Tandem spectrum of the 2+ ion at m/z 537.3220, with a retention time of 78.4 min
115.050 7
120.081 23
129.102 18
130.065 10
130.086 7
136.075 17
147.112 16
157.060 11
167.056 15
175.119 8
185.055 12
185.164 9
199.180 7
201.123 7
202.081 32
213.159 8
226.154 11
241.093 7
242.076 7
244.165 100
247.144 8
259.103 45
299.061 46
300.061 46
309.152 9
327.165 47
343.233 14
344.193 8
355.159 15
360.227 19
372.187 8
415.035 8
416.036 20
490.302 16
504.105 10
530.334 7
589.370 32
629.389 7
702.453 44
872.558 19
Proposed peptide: SNGLIVFVPK
Conf.: near certain
Also possible: none
Mods: none
Calculated mass: 1072.6281 Da
Error: +1.3 ppm
Explained intensity: 63%
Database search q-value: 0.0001
From protein: Uncharacterized protein (AXG93_1783s1030, A0A176VBZ3)
Order taken from the database: S1-N2
Matched peaks: 120.081 (immonium F) | 129.102 (y1-H2O) | 130.086 (y1-NH3) | 147.112 (y1) | 185.055 (b2-NH3) | 185.164 (int. IV-CO) | 202.081 (b2) | 213.159 (int. IV) | 226.154 (y2-H2O) | 241.093 (b3-H2O) | 242.076 (b3-NH3) | 244.165 (y2) | 247.144 (int. VF) | 259.103 (b3) | 343.233 (y3) | 344.193 (a4) | 355.159 (b4-NH3) | 360.227 (int. IVF) | 372.187 (b4) | 490.302 (y4) | 589.370 (y5) | 702.453 (y6) | 872.558 (y8)

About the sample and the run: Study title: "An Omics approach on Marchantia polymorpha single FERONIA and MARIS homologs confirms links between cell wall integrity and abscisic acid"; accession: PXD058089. The sample comes from Marchantia polymorpha. Recorded for this sample: run type: fraction series; material: thallus with rhizoids; pooled conditions: Tak-1, Tak-2, Mpfer-1, Mpmri-1; extract: strong cation exchange fractionation; fraction: SCX fraction 7. Digest: trypsin. Instrument: Q Exactive Plus, HCD.